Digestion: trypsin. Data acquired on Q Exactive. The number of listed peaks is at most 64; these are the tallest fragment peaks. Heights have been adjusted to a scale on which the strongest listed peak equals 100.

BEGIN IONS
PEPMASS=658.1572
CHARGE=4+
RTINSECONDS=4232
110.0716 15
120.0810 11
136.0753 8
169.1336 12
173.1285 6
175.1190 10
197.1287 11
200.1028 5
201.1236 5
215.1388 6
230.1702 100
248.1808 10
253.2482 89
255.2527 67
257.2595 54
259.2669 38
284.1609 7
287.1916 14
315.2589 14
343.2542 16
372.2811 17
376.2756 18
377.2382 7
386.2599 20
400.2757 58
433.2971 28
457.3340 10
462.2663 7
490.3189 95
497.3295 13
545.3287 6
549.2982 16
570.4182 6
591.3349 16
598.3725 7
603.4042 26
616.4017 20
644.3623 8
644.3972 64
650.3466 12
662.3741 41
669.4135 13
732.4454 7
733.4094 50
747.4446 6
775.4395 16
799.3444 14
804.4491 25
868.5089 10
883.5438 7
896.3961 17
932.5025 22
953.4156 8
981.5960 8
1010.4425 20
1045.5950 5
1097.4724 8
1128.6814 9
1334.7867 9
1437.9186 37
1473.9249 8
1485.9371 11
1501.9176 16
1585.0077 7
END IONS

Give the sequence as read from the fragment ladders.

The precursor has m/z 658.1572 and charge 4+, which gives a neutral mass of 2628.600 Da.

y series | from C-terminus | start H2O + H+ (19.018):
y1 376.2756: +357.2578 = K(+229.16)
y2 433.2971: +57.0215 = G
y3 490.3189: +57.0218 = G
y4 603.4042: +113.0853 = L/I
y5 732.4454: +129.0412 = E
y? 1128.6814: +396.2360 = a stretch of undetermined residues
y? 1485.9371: +357.2557 = K(+229.16)
y? 1585.0077: +99.0706 = V
Difference between MH+ and the last y ion: 1044.60 = a stretch of undetermined residues

b ions, from the N-terminus, starting at a proton (1.007):
b1 343.2542: +342.2469 = L/I with the terminal +229.16
b3 591.3349: +248.0807 = possibly M(+15.99) + T (order not shown)
b4 662.3741: +71.0392 = A
b5 733.4094: +71.0353 = A
b6 804.4491: +71.0397 = A
b7 932.5025: +128.0534 = Q
b8 1045.5950: +113.0925 = L/I
b10 1501.9176: +456.3226 = possibly K(+229.16) + V (order not shown)

These steps get as far as [TMT6plex]-L[248.0807]AAAQLVK[TMT6plex][396.2360]ELGGK[TMT6plex], leaving the gaps open. Each L may be isoleucine.

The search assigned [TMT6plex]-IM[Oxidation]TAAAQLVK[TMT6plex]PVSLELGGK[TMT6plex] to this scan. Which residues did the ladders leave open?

The gap of 248.0807 is M[Oxidation]T, calculated 248.083.
The gap of 396.2360 is PVSL, calculated 396.237.
The peptide's calculated mass is 2628.586 Da.

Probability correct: 0.99
Peak annotations:
| m/z | ion |
|---|---|
| 230.1702 | cleaved tag |
| 284.1609 | int(PVS) |
| 315.2589 | a(1)+ |
| 343.2542 | b(1)+ |
| 376.2756 | y(1)+ |
| 433.2971 | y(2)+ |
| 490.3189 | y(3)+ |
| 570.4182 | int(LVK[TMT6plex]) |
| 591.3349 | b(3)+ |
| 598.3725 | b(4)-CH4SO+ |
| 603.4042 | y(4)+ |
| 644.3623 | b(4)-H2O+ |
| 662.3741 | b(4)+ |
| 669.4135 | b(5)-CH4SO+ |
| 732.4454 | y(5)+ |
| 733.4094 | b(5)+ |
| 804.4491 | b(6)+ |
| 868.5089 | b(7)-CH4SO+ |
| 932.5025 | b(7)+ |
| 981.5960 | b(8)-CH4SO+ |
| 1045.5950 | b(8)+ |
| 1128.6814 | y(9)+ |
| 1437.9186 | b(10)-CH4SO+ |
| 1473.9249 | a(10)+ |
| 1485.9371 | y(10)+ |
| 1501.9176 | b(10)+ |
| 1585.0077 | y(11)+ |